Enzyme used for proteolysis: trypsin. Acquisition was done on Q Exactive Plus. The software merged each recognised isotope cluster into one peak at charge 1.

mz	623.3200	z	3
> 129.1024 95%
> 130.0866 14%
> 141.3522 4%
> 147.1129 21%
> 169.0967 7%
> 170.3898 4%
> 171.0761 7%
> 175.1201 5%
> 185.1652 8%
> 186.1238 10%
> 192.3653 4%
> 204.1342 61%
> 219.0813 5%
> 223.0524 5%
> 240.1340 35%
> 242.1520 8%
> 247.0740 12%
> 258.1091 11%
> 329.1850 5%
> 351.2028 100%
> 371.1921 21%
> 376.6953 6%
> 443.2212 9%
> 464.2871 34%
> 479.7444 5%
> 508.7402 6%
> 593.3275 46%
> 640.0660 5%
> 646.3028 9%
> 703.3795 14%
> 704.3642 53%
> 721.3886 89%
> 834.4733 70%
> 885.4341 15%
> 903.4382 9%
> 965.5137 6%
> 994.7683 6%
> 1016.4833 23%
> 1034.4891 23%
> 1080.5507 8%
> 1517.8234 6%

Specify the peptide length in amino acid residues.
Length: 16 residues.

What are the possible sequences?
EKAKETTDMLQEIFGK
Conf.: high

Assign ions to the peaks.
mz,ion
351.2028,y3
129.1024,y1-H2O
721.3886,y6
834.4733,y7
204.1342,y2
704.3642,y6-NH3
593.3275,y5
240.1340,b2-H2O
464.2871,y4
1034.4891,b9
371.1921,internal-LQE
147.1129,y1
885.4341,b8-H2O
703.3795,y6-H2O
130.0866,y1-NH3
247.0740,internal-DM
258.1091,internal-QE
186.1238,y2-H2O
903.4382,b8
443.2212,b8-H2O²⁺
242.1520,internal-LQ
965.5137,y8
508.7402,b9-H2O²⁺
219.0813,internal-DM-CO
329.1850,b3